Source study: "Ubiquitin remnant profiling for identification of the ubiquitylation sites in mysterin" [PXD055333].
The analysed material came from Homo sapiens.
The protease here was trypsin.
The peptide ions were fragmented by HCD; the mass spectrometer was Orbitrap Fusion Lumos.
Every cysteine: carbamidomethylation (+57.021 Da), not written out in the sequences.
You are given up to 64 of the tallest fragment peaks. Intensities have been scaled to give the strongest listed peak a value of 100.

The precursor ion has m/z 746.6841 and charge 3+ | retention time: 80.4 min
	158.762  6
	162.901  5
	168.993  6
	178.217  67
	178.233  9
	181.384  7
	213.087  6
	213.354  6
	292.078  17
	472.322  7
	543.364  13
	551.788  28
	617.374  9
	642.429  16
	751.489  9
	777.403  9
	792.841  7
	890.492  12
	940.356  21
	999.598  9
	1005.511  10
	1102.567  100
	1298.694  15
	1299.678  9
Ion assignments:
- 617.374: y4
- 777.403: y5 +C
- 890.492: y6 +L
- 1005.511: y7 +D
- 1102.567: y8 +P
- 551.788: y8++
- 1298.694: y10 +PV
- 292.078: b2 +MC
- 940.356: b8
- 213.087: int PD
ID: MCISGFDEPVPDLCSLK(gg)R
Match probability: 0.90
Molecular formula: C94H152N26O31S3
Share of listed intensity explained: 56%
Bond coverage: 7 of 17
From protein: tRNA-splicing endonuclease subunit Sen54 (TSEN54, Q7Z6J9)
Residues: 473-490
Protein's organism: Homo sapiens
Observed mass: 2237.030 Da
Residues the ladder does not order: M1-C2, I3-E8, P9-V10, S15-R18